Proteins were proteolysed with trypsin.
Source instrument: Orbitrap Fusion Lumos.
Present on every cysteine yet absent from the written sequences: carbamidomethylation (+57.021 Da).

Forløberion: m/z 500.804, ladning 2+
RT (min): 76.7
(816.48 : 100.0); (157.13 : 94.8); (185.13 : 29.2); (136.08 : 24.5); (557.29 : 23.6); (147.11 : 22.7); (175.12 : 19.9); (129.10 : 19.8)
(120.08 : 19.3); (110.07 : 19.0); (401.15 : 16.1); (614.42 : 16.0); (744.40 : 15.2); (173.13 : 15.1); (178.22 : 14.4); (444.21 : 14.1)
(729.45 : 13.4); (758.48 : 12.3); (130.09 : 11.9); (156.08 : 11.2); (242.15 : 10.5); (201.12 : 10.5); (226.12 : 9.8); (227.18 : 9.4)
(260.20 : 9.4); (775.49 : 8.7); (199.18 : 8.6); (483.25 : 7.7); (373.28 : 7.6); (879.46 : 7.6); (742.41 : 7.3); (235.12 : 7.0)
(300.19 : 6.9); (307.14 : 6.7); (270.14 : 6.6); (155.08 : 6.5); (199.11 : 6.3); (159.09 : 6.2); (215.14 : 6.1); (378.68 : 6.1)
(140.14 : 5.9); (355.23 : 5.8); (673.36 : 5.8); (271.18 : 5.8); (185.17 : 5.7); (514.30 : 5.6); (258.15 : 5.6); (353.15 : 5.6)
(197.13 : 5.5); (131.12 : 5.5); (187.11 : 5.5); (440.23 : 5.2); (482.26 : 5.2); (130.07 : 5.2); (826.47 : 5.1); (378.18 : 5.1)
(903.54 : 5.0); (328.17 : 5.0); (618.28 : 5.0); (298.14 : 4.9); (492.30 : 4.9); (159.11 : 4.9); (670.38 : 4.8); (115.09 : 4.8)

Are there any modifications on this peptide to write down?
Modifications to report: none.

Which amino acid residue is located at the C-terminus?
Lysine [K].

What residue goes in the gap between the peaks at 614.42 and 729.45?
Here the gap is 115.03, a match for aspartate (D) with its residue mass of 115.03.

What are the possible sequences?
ALSDLQLIK, 0.99

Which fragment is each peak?
y1 (147.11) | y2 (260.20) | y3 (373.28) | y5 (614.42) | y6 (729.45) | y7 (816.48) | b2 (185.13) | y1-H2O (129.10) | y1-NH3 (130.09) | b5-H2O (482.26) | a2 (157.13) | int(LQL) (355.23) | int(SDLQ) (444.21)

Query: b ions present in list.
b2.